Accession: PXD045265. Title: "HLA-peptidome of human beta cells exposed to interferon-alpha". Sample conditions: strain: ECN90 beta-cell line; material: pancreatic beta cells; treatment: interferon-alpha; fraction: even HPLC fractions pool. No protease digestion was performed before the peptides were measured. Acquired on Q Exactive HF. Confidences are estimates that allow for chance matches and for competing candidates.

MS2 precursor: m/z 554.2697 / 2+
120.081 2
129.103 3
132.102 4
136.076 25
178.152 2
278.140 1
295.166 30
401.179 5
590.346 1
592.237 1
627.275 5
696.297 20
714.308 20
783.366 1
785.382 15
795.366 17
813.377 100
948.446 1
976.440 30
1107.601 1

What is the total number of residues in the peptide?
It has 9 residues.

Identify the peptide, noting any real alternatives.
1) REDPESVYL, probability 99%

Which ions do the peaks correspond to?
132.102 y1, 136.076 imm. Y, 295.166 y2, 401.179 b3, 627.275 b5, 696.297 b6-H2O, 714.308 b6, 785.382 a7, 795.366 b7-H2O, 813.377 b7, 948.446 a8, 976.440 b8

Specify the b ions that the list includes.
b3, b5, b6, b7 and b8.

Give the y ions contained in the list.
y1 and y2.

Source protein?
Protein prune homolog 2 (PRUNE2, Q8WUY3), residues 2461 to 2469.

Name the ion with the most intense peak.
The identity of the m/z 813.377 peak is b7: the first 7 residues (REDPESV), charge 1+.